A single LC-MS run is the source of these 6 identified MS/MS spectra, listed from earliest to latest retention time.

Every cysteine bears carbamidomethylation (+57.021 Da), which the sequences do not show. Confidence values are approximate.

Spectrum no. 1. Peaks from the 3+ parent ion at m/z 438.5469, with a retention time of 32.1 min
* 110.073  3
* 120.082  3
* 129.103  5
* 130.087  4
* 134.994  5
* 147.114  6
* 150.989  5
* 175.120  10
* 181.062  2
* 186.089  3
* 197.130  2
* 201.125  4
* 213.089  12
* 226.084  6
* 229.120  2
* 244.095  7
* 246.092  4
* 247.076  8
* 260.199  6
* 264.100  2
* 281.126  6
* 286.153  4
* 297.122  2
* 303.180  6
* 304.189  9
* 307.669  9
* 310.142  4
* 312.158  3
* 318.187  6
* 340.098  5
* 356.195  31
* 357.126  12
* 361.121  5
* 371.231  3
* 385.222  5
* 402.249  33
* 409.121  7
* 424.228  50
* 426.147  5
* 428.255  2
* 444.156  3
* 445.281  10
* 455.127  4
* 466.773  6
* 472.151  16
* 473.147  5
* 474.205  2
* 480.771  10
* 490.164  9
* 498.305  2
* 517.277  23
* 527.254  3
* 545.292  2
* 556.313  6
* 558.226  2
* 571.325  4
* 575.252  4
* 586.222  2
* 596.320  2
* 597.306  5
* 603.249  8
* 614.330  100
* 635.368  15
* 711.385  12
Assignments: 175.12 -> y1 +R, 303.18 -> y2 +Q, 402.25 -> y3 +V, 517.28 -> y4 +D, 614.33 -> y5 +P, 307.67 -> y5^2, 711.39 -> y6 +P, 356.20 -> y6^2, 244.10 -> b2 +EN, 490.16 -> b4 +MD, 603.25 -> b5 +L, 286.15 -> y2-NH3, 385.22 -> y3-NH3, 596.32 -> y5-H2O, 597.31 -> y5-NH3, 527.25 -> y9-NH3^2, 226.08 -> b2-H2O, 357.13 -> b3-H2O, 472.15 -> b4-H2O, 586.22 -> b5-NH3, 575.25 -> a5, 201.13 -> internal DL-CO, 213.09 -> internal PD, 229.12 -> internal DL, 246.09 -> internal NM, 247.08 -> internal MD, 310.14 -> internal PPD, 312.16 -> internal PDV, 361.12 -> internal NMD, 474.21 -> internal NMDL
Proposed sequence: ENMDLPPDVQR - 99%

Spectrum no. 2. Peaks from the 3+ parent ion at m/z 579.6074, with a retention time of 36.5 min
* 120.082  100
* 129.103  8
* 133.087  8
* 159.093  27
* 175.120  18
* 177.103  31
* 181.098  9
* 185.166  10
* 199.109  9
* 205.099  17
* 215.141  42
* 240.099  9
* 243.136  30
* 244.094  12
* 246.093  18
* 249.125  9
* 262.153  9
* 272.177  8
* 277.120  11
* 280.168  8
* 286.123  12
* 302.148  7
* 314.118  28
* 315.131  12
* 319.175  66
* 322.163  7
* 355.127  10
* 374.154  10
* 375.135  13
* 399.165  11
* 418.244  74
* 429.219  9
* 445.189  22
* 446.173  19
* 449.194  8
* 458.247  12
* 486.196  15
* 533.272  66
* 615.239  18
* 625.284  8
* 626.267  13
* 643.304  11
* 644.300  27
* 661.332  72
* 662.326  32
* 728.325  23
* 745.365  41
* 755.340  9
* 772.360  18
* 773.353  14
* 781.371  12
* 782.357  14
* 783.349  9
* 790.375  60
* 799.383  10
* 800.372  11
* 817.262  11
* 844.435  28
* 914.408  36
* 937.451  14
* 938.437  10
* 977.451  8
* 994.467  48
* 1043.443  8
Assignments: 175.12 -> y1 +R, 262.15 -> y2 +S, 319.18 -> y3 +G, 418.24 -> y4 +V, 533.27 -> y5 +D, 661.33 -> y6 +Q, 790.38 -> y7 +E, 937.45 -> y8 +F, 994.47 -> y9 +G, 246.09 -> b2 +MN, 375.14 -> b3 +Q(+0.98), 446.17 -> b4 +A, 800.37 -> b8, 302.15 -> y3-NH3, 644.30 -> y6-NH3, 322.16 -> y6-H2O^2, 772.36 -> y7-H2O, 773.35 -> y7-NH3, 626.27 -> b6-H2O, 782.36 -> b8-H2O, 177.10 -> internal GF-CO, 181.10 -> internal PT-H2O, 199.11 -> internal PT, 205.10 -> internal GF, 244.09 -> internal NQ(+0.98), 249.13 -> internal FE-CO, 277.12 -> internal FE, 315.13 -> internal NQ(+0.98)A, 120.08 -> immonium F
Proposed sequence: MNQ(+0.98)APTVGFEQDVGSR - 90% or MN(+0.98)QAPTVGFEQDVGSR - 5%

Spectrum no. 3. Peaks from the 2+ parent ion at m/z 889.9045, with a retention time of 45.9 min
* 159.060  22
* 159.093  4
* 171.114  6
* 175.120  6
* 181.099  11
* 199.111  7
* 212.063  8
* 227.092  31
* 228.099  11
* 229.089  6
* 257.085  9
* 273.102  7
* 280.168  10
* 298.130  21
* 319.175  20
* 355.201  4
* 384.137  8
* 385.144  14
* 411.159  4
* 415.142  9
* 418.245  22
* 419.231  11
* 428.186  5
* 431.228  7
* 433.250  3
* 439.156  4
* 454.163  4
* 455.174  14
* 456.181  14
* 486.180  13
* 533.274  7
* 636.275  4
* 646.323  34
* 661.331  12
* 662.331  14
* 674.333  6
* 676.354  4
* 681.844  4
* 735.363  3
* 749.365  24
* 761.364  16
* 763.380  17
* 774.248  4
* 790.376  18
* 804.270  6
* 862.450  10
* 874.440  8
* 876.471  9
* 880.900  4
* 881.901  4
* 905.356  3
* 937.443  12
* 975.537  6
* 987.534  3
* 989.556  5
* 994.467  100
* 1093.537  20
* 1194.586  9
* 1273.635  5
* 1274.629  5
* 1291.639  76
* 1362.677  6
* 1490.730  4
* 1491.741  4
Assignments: 175.12 -> y1 +R, 319.18 -> y3 +GS, 418.25 -> y4 +V, 533.27 -> y5 +D, 661.33 -> y6 +Q, 790.38 -> y7 +E, 937.44 -> y8 +F, 994.47 -> y9 +G, 1093.54 -> y10 +V, 1194.59 -> y11 +T, 1291.64 -> y12 +P, 646.32 -> y12^2, 1362.68 -> y13 +A, 681.84 -> y13^2, 1490.73 -> y14 +Q, 1273.64 -> y12-H2O, 171.11 -> internal PT-CO, 181.10 -> internal PT-H2O, 199.11 -> internal PT, 355.20 -> internal PTVG, 1274.63 -> y12-H2O iso1, 1491.74 -> y14 iso1
Proposed sequence: (+43.01)-MNQAPTVGFEQDVGSR - 90%

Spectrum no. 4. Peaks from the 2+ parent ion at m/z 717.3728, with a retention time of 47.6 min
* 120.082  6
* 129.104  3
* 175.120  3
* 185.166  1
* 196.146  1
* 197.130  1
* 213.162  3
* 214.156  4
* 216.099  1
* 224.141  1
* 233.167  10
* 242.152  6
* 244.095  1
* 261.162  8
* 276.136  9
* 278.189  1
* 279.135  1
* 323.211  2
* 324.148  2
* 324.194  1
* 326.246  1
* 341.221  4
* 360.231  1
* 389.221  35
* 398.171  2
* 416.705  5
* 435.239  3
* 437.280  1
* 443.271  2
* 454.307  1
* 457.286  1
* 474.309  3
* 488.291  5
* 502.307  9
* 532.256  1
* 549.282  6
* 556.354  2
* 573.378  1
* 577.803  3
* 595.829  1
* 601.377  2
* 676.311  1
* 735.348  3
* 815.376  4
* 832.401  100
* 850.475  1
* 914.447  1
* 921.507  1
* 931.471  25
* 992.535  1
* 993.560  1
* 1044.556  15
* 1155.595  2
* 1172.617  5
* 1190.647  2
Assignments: 175.12 -> y1 +R, 435.24 -> y3 +PY, 549.28 -> y4 +N, 735.35 -> y6 +GE, 832.40 -> y7 +P, 416.71 -> y7^2, 931.47 -> y8 +V, 1044.56 -> y9 +I, 1172.62 -> y10 +Q, 261.16 -> b2 +LF, 389.22 -> b3 +Q, 502.31 -> b4 +I, 601.38 -> b5 +V, 532.26 -> y4-NH3, 815.38 -> y7-NH3, 914.45 -> y8-NH3, 1155.60 -> y10-NH3, 577.80 -> y10-H2O^2, 233.17 -> a2, 474.31 -> a4, 573.38 -> a5, 185.17 -> internal IV-CO, 197.13 -> internal VP, 213.16 -> internal IV, 214.16 -> internal QI-CO, 216.10 -> internal EN-CO, 242.15 -> internal QI, 244.10 -> internal EN, 276.14 -> internal FQ, 341.22 -> internal QIV, 398.17 -> internal PGEN, 488.29 -> internal FQIV, 120.08 -> immonium F
Proposed sequence: LFQIVPGENPYR at M+1 - 90%

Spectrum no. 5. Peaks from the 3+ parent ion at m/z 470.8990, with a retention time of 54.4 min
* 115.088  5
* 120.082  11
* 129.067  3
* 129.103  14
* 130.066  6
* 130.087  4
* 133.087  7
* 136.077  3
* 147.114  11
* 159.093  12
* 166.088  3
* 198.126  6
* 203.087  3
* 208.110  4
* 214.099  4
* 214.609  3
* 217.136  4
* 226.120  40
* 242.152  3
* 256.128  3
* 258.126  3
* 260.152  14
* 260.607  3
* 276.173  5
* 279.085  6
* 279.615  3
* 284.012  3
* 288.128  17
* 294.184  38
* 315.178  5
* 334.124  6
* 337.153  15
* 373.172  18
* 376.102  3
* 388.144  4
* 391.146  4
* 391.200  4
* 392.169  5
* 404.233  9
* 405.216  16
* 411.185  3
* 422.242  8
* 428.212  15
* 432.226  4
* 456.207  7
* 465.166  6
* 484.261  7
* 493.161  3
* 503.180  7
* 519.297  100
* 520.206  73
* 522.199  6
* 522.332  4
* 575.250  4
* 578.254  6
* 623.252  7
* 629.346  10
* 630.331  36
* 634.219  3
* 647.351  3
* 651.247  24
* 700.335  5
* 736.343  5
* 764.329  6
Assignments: 147.11 -> y1 +K, 294.18 -> y2 +F, 422.24 -> y3 +Q, 519.30 -> y4 +P, 260.15 -> y4^2, 647.35 -> y5 +Q, 373.17 -> b2 +WW, 520.21 -> b3 +M(+15.99), 651.25 -> b4 +M, 764.33 -> b5 +L, 129.10 -> y1-H2O, 130.09 -> y1-NH3, 276.17 -> y2-H2O, 404.23 -> y3-H2O, 405.22 -> y3-NH3, 630.33 -> y5-NH3, 456.21 -> b3-CH4SO, 700.34 -> b5-CH4SO, 623.25 -> a4, 198.13 -> internal QP-CO, 226.12 -> internal QP, 242.15 -> internal LQ, 279.09 -> internal M(+15.99)M, 334.12 -> internal WM(+15.99), 392.17 -> internal M(+15.99)ML, 465.17 -> internal WM(+15.99)M, 578.25 -> internal WM(+15.99)ML, 120.08 -> immonium F, 159.09 -> immonium W
Proposed sequence: WWM(+15.99)MLQPQFK - 99%

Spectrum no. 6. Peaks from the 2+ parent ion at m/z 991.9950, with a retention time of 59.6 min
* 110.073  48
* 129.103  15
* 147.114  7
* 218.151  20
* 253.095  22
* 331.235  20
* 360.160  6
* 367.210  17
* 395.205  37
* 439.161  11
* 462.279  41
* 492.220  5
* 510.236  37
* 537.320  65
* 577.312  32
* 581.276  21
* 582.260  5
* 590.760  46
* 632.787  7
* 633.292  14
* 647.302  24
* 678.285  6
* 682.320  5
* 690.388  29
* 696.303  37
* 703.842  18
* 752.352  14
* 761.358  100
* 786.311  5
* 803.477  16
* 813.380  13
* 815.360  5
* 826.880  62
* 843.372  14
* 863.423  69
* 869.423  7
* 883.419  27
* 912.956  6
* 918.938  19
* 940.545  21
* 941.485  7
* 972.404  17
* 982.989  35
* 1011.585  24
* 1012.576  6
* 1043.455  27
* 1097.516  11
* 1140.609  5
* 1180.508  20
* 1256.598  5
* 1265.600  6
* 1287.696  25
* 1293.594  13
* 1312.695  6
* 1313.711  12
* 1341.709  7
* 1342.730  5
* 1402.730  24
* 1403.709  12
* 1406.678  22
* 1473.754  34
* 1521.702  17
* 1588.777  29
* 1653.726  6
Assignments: 147.11 -> y1 +K, 218.15 -> y2 +A, 331.24 -> y3 +L, 462.28 -> y4 +M, 577.31 -> y5 +D, 690.39 -> y6 +I, 803.48 -> y7 +I, 940.55 -> y8 +H, 1011.59 -> y9 +A, 1140.61 -> y10 +E, 1287.70 -> y11 +F, 1402.73 -> y12 +D, 1473.75 -> y13 +A, 1588.78 -> y14 +D, 863.42 -> y15^2 +H, 912.96 -> y16^2 +V, 941.49 -> y17^2 +G, 395.21 -> b4, 510.24 -> b5 +D, 581.28 -> b6 +A, 696.30 -> b7 +D, 843.37 -> b8 +F, 972.40 -> b9 +E, 1043.46 -> b10 +A, 1180.51 -> b11 +H, 590.76 -> b11^2, 1293.59 -> b12 +I, 647.30 -> b12^2, 1406.68 -> b13 +I, 703.84 -> b13^2, 1521.70 -> b14 +D, 761.36 -> b14^2, 826.88 -> b15^2 +M, 883.42 -> b16^2 +L, 918.94 -> b17^2 +A, 129.10 -> y1-H2O, 492.22 -> b5-H2O, 678.29 -> b7-H2O, 752.35 -> b14-H2O^2, 367.21 -> a4, 1265.60 -> a12, 982.99 -> precursor-H2O^2, 253.10 -> internal HD, 360.16 -> internal IDM, 439.16 -> internal HDAD, 110.07 -> immonium H
Proposed sequence: TGVHDADFEAHIIDMLAK - 99%

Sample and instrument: The biological material was derived from Homo sapiens. The proteins were cleaved with trypsin. Fragmentation by HCD.